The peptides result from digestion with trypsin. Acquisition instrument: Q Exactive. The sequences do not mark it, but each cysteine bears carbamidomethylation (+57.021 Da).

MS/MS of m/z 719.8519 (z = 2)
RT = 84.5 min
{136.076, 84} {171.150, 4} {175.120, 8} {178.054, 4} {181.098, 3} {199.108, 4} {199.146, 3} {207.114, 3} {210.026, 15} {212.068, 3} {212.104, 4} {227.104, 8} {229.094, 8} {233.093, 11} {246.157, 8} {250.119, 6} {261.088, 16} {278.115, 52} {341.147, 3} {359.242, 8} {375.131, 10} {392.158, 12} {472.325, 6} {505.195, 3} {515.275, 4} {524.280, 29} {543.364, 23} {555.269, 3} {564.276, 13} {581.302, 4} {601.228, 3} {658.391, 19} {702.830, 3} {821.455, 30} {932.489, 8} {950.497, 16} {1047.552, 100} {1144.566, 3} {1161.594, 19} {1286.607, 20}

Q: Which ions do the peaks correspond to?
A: 175.12 y1, 246.16 y2, 359.24 y3, 472.33 y4, 543.36 y5, 658.39 y6, 821.46 y7, 950.50 y8, 1047.55 y9, 524.28 y9++, 1161.59 y10, 581.30 y10++, 278.12 b2, 392.16 b3, 932.49 y8-H2O, 515.28 y9-H2O++, 1144.57 y10-NH3, 261.09 b2-NH3, 375.13 b3-NH3, 601.23 b5-NH3, 250.12 a2, 199.11 int. PE-CO, 212.10 int. NP, 227.10 int. PE, 229.09 int. NN, 341.15 int. NPE, 505.20 int. PEYD, 136.08 Imm-Y

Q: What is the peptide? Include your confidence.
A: YNNPEYDALLAR
Certainty: very strong

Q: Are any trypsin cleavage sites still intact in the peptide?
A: None.

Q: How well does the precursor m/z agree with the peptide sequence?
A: Theoretical m/z = 719.8517, thus error = +0.3 ppm.

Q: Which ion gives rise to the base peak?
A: At m/z 1047.552 the ion is y9, which denotes the last 9 residues (PEYDALLAR), charge 1+.